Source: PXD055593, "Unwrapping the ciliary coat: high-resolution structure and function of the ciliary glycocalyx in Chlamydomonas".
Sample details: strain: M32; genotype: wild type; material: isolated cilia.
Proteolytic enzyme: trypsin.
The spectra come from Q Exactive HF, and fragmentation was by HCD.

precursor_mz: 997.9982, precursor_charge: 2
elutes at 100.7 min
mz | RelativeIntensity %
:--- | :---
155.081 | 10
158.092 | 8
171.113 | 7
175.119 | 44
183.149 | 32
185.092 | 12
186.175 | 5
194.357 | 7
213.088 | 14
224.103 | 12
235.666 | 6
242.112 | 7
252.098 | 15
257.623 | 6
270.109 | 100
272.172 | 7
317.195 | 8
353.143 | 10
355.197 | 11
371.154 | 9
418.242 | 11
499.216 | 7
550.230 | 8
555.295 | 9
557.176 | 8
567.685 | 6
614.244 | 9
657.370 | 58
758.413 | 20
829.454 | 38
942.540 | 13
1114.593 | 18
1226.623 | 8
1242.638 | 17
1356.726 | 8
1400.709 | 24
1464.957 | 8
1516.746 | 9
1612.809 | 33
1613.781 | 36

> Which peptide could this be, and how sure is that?
DGPLPDGTQDGLATPAATAAR
Confidence: 0.98
Competing matches: none in contention

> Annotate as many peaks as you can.
155.081 internal-GP; 158.092 y1-NH3; 171.113 internal-GL; 175.119 y1; 185.092 internal-PD-CO; 213.088 internal-PD; 242.112 a3; 252.098 b3-H2O; 270.109 b3; 317.195 y3; 371.154 internal-PDGT; 418.242 y4; 499.216 internal-PDGTQ; 614.244 internal-PDGTQD; 657.370 y7; 758.413 y8; 829.454 y9; 942.540 y10; 1114.593 y12; 1242.638 y13; 1400.709 y15; 1612.809 y17

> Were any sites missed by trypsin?
None were missed.